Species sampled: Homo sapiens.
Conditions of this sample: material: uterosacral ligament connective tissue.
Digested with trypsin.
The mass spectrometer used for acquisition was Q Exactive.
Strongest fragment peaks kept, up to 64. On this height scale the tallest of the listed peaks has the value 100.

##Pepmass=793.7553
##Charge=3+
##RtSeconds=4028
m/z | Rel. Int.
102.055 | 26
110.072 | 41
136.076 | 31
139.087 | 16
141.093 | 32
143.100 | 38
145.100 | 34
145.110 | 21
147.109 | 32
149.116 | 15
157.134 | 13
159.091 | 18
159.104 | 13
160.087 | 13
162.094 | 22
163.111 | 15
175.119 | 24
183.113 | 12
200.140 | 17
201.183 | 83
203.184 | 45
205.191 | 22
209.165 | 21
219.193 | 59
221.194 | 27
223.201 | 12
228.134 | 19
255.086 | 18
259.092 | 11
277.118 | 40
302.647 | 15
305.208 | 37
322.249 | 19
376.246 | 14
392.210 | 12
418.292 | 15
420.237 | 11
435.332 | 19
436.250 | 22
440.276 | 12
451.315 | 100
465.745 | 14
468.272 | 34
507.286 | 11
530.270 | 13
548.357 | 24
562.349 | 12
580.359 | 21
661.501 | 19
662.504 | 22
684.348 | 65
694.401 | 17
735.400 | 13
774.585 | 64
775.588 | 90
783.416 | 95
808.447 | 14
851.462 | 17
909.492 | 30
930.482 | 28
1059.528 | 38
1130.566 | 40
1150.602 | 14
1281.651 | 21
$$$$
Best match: (itraq8)-YSEVFEAINITNNEK(itraq8) (prob. 99%)
Error: -5.8 ppm
Intensity explained: 32%
Bonds covered: 11 of 14
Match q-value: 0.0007
Measured neutral mass: 2378.244 Da
Residues whose order the peaks leave open: S2-E3, I8-I10
What each peak is:
102.055: immonium E
136.076: immonium Y
440.276: a1
451.315: y1
468.272: b1
562.349: y2-H2O
580.359: y2
684.348: b3
694.401: y3
783.416: b4
808.447: y4
909.492: y5
930.482: b5
1059.528: b6
1130.566: b7